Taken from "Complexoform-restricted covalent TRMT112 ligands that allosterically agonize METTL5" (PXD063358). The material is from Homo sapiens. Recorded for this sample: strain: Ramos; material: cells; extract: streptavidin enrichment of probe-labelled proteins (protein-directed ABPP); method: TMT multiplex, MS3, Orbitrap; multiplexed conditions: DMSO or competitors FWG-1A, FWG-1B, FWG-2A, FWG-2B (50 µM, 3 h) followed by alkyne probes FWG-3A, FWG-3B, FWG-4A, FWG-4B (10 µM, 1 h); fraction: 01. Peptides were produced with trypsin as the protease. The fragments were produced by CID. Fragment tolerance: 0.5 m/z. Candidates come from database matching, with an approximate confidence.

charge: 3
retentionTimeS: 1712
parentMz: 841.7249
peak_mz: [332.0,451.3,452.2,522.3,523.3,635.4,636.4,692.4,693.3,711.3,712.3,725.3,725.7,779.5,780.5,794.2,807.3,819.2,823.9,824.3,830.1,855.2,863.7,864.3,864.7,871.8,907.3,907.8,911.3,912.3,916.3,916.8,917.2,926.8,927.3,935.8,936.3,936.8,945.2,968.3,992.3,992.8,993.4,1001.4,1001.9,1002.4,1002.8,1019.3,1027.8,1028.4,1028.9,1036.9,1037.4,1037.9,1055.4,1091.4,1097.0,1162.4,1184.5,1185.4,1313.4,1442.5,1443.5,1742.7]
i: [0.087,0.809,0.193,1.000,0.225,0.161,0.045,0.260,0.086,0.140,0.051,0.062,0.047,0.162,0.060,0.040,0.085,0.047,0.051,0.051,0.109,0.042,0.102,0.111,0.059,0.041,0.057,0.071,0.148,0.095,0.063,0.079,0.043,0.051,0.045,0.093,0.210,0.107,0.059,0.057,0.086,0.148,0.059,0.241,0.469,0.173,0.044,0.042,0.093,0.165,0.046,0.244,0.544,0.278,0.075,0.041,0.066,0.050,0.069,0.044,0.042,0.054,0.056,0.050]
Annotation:
451.3 → y1
522.3 → y2
635.4 → y3
692.4 → y4
779.5 → y5
807.3 → y14²⁺
1097.0 → y20²⁺
332.0 → b3
711.3 → b7
911.3 → b9
968.3 → b10
1055.4 → b11
1184.5 → b12
1313.4 → b13
1442.5 → b14
916.3 → b19²⁺
1001.9 → b21²⁺
1037.4 → b22²⁺
863.7 → b18-H2O²⁺
935.8 → b20-H2O²⁺
992.3 → b21-H2O²⁺
1027.8 → b22-H2O²⁺
452.2 → y1 isotope
523.3 → y2 isotope
636.4 → y3 isotope
712.3 → b7 isotope
780.5 → y5 isotope
912.3 → b9 isotope
1185.4 → b12 isotope
1443.5 → b14 isotope
Rank 1: SEDPPGQEAGSEEEGSSASGLAK[+304.2071]
Probability: 0.99
Mods: a TMTpro tag on K23
Precursor mass error: -2.1 ppm
Backbone bonds with an ion: 13 of 22
Protein match: Clustered mitochondria protein homolog (CLUH, O75153)
Neutral mass: 2522.153 Da
Residues whose order the peaks leave open: S1-D3, P4-Q7, E8-A9, G15-A18